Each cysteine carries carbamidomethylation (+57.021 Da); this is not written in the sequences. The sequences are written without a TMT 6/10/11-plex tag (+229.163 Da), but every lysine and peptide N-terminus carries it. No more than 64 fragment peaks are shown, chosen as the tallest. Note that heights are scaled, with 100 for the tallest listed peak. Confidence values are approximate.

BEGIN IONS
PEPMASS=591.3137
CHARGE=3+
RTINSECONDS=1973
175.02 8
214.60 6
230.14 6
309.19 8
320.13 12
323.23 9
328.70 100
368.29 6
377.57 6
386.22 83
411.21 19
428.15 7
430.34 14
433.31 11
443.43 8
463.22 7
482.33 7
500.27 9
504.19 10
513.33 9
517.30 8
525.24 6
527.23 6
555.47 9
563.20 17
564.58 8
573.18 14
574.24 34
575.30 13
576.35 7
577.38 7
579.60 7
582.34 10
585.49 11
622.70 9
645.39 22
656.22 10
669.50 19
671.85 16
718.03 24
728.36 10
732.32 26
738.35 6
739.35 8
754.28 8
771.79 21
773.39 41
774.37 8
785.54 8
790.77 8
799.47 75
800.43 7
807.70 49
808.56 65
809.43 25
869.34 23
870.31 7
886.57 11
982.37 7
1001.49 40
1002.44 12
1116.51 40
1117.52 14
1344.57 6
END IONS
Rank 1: SLSGAQIDDNNPRR (confident, 99%)
Modifications: only the fixed ones
Chemical formula: C69[13C]4H123N24[15N]O26
Theoretical neutral mass: 1770.9176 Da
Mass error: +1.0 ppm
Intensity explained: 61%
Cleavages seen: 11 of 13
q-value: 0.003
Source protein: Dihydropyrimidinase-related protein 1 (Crmp1, P97427)
Residues: 540-553
Neutral mass: 1770.919 Da
Peptide ends: one end was not made by the enzyme
Stretches of unproven order: P12-R13
Assignments: 175.02 [y1]; 428.15 [y3]; 214.60 [y3(2+)]; 656.22 [y5]; 328.70 [y5(2+)]; 386.22 [y6(2+)]; 500.27 [y8(2+)]; 564.58 [y9(2+)]; 671.85 [y12(2+)]; 728.36 [y13(2+)]; 430.34 [b2]; 517.30 [b3]; 574.24 [b4]; 645.39 [b5]; 323.23 [b5(2+)]; 773.39 [b6]; 886.57 [b7]; 1001.49 [b8]; 1116.51 [b9]; 1344.57 [b11]; 799.47 [b13(2+)]; 411.21 [y3-NH3]; 525.24 [y4-NH3]; 754.28 [y6-NH3]; 869.34 [y7-NH3]; 982.37 [y8-NH3]; 555.47 [y9-H2O(2+)]; 585.49 [prec-H2O(3+)]; 575.30 [b4 isotope]; 774.37 [b6 isotope]; 870.31 [y7-NH3 isotope]; 1002.44 [b8 isotope]; 1117.52 [b9 isotope]

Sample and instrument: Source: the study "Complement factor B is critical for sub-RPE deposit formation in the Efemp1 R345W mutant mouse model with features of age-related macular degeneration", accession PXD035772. Derived from Mus musculus. Whole eyes minus lens; reduction, alkylation, ethanol-chloroform precipitation, trypsin digestion, TMT11 labelling, pooled, high-pH reversed-phase fractionation into 12 fractions, SPS-MS3 on Orbitrap Fusion Lumos. Enzymatic digestion was performed using trypsin. Instrument and fragmentation method: Orbitrap Fusion Lumos, CID. The fragment scans are low resolution (about ±0.5 m/z).